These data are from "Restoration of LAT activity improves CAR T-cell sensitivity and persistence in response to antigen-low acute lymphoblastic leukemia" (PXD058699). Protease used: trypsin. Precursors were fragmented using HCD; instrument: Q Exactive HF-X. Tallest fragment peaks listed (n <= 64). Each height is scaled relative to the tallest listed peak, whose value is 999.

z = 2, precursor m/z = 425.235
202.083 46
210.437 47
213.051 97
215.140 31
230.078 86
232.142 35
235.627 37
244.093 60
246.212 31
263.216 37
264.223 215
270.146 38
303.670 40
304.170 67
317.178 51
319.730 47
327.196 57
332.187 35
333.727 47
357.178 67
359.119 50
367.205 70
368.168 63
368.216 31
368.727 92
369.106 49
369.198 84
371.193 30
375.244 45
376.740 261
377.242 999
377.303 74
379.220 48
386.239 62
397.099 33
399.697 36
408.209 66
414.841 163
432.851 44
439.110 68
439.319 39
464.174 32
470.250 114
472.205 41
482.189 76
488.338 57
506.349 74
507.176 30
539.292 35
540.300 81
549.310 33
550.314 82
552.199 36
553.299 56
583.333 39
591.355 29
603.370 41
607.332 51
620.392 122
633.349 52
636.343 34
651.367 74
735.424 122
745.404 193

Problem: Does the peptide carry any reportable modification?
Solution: Affirmative: a SILAC label on K7.

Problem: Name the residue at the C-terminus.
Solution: K (lysine).

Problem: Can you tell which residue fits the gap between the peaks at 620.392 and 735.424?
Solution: The observed gap, 115.032, agrees with the residue mass of aspartate (D), 115.027.

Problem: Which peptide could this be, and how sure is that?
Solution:
1. NDNELLK[Label:2H(4)], probability 99%

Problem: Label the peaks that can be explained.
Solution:
202.083 → a2
213.051 → b2-NH3
230.078 → b2
246.212 → y2-H2O
264.223 → y2
368.216 → y6^2
377.303 → y3
488.338 → y4-H2O
506.349 → y4
603.370 → y5-NH3
620.392 → y5
735.424 → y6

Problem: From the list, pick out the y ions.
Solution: y2, y3, y4, y5 and y6.